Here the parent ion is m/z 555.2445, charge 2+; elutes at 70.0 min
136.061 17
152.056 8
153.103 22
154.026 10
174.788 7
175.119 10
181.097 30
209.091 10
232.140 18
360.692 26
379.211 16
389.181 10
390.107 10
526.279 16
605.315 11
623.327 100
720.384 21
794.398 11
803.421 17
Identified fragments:
- 175.119: y1 +R
- 232.140: y2 +G
- 379.211: y3 +F
- 526.279: y4 +F
- 623.327: y5 +P
- 720.384: y6 +P
- 360.692: y6++
- 209.091: b2 +[Gln->pyro-Glu]-QP
- 390.107: b3 +T[Phospho]
- 803.421: y7-H3PO4
- 389.181: b4-H3PO4
- 181.097: a2
Likeliest peptide: [Gln->pyro-Glu]-QPT[Phospho]PPFFGR [99%]
Mods: cyclisation to pyroglutamate on the N-terminus and phosphorylation on T3
Molecular formula: C50H69N12O15P
Theoretical neutral mass: 1108.4743 Da
Backbone bonds with an ion: 7 of 8
Protein match: RNA-binding protein 14 (RBM14, Q96PK6)
Neutral mass: 1108.474 Da

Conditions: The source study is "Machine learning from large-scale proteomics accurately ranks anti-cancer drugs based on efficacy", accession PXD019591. Sample organism: Homo sapiens. Sample details: material: cancer cell line. Digested with trypsin. Instrument of acquisition: Q Exactive Plus.